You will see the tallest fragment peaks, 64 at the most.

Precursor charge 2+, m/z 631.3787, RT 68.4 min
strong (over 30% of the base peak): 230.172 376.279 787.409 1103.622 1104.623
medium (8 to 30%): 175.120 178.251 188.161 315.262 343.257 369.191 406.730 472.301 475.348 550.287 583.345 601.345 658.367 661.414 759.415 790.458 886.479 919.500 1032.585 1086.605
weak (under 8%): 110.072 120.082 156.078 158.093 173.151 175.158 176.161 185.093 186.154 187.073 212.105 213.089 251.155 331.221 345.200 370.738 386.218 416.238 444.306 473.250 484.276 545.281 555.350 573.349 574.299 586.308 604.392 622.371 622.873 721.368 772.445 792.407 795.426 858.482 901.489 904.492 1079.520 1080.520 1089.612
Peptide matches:
#1 [TMT6plex]-LEEGEVK[TMT6plex] | possible
#2 [TMT6plex]-LEEEGVK[TMT6plex] | unlikely
Two adjacent residues could be the other way round.
Annotation for the leading candidate: cleaved tag (230.172); a1 (315.262); b1 (343.257); y1 (376.279); a2 (444.306); b2 (472.301); y2 (475.348); a3 (573.349); b3 (601.345); y3 (604.392); p-H2O²⁺ (622.371); p-H2O²⁺ M+1 (622.873); b4 (658.367); y4 (661.414); a5 (759.415); y5-H2O (772.445); b5 (787.409); y5 (790.458); a6 (858.482); b6 (886.479); y6-H2O (901.489); y6 (919.500)

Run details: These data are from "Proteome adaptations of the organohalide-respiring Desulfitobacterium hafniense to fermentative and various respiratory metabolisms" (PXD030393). The sample originates from Desulfitobacterium hafniense DCB-2. Enzymatic digestion was performed using trypsin. Instrument = Orbitrap Fusion Lumos; fragmentation = HCD.